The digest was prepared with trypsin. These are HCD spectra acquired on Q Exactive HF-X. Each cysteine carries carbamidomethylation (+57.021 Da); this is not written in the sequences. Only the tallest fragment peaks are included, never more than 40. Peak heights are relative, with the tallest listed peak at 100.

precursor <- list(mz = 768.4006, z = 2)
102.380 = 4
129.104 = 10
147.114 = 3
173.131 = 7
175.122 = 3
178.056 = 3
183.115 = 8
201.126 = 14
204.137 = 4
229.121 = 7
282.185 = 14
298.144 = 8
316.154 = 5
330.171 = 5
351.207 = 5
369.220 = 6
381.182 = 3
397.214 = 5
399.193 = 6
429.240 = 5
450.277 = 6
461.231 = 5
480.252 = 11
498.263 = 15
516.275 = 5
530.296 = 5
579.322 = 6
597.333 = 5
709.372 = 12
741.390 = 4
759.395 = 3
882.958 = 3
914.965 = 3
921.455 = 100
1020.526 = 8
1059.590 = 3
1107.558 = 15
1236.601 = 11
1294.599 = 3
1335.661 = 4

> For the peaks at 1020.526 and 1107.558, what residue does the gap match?
The distance between the peaks is 87.032, which fits the residue mass of serine (S), 87.032.

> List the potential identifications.
VTVESVPDQGTTFR (secure, 99%)

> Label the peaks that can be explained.
175.122 y1 +R; 709.372 y6; 921.455 y8 +PD; 461.231 y8(2+); 1020.526 y9 +V; 1107.558 y10 +S; 1236.601 y11 +E; 1335.661 y12 +V; 201.126 b2 +VT; 429.240 b4 +VE; 516.275 b5 +S; 183.115 b2-H2O; 282.185 b3-H2O; 498.263 b5-H2O; 597.333 b6-H2O; 173.131 a2; 759.395 precursor-H2O(2+); 229.121 int(VE); 298.144 int(VES-H2O); 316.154 int(VES); 330.171 int(TVE); 399.193 int(SVPD)

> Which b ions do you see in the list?
b2, b4 and b5.